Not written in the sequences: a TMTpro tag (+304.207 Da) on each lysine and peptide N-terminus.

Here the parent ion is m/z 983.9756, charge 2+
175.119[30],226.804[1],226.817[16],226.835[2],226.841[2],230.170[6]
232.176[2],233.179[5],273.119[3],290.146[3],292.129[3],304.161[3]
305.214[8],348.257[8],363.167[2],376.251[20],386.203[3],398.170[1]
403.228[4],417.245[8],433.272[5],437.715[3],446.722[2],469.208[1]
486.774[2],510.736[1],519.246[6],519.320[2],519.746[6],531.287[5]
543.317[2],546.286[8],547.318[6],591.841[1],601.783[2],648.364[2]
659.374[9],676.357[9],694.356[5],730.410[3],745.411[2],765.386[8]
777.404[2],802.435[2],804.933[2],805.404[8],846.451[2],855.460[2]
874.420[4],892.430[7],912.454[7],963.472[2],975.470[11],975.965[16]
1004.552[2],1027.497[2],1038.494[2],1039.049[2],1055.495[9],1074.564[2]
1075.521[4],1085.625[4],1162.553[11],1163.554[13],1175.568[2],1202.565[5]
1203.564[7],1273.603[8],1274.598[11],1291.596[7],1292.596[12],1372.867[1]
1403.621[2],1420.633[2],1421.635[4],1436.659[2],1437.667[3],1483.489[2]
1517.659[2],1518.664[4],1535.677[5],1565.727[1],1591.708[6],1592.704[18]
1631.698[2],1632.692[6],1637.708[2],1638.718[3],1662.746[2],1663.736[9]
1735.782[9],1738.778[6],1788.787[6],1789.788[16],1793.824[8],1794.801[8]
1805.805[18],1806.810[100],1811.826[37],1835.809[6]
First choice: AGNEESYFAYQLDR
How sure: 99%
PTMs: only the fixed ones
Theoretical neutral mass: 1965.9393 Da
Backbone bonds with an ion: 13 of 13
Taxon: Bdellovibrio bacteriovorus
Neutral mass: 1965.937 Da
Residues whose order the peaks leave open: none
Peaks accounted for:
175.119 → y1
273.119 → y2-NH3
290.146 → y2
305.214 → whole tag
348.257 → a1
363.167 → internal AYQ
376.251 → b1
386.203 → y3-NH3
398.170 → internal SYF
403.228 → y3
433.272 → b2
469.208 → internal SYFA
519.320 → a3
531.287 → y4
547.318 → b3
648.364 → a4
676.357 → b4
694.356 → y5
765.386 → y6
777.404 → a5
805.404 → b5
874.420 → b6-H2O
892.430 → b6
912.454 → y7
975.470 → prec-NH3^2
975.965 → prec-NH3^2 13C
1027.497 → a7
1055.495 → b7
1075.521 → y8
1162.553 → y9
1163.554 → y9 13C
1202.565 → b8
1203.564 → b8 13C
1273.603 → b9
1274.598 → b9 13C
1291.596 → y10
1403.621 → y11-NH3
1420.633 → y11
1436.659 → b10
1437.667 → b10 13C
1517.659 → y12-NH3
1591.708 → y13

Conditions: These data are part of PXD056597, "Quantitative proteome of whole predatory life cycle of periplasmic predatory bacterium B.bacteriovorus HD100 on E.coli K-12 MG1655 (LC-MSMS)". The sample was prepared from Bdellovibrio bacteriovorus HD100. The study measures the proteome of the predatory bacterium Bdellovibrio bacteriovorus HD100 across its whole predatory life cycle on Escherichia coli K-12 MG1655 prey, sampling from 15 min to 7 h after mixing, plus attack-phase predator and prey-only controls. Each biological replicate (five in total) was TMTpro 18-plex labelled with a pooled reference, then fractionated at high pH before LC-MS/MS. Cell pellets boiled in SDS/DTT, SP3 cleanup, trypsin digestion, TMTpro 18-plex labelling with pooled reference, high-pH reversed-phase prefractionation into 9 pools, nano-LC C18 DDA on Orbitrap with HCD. Experimental condition: strain: HD100 and K-12 MG1655; material: cell pellet; genotype: wild type; medium: Ca/HEPES buffer. Digestion protease: trypsin. Run on Orbitrap Fusion Lumos.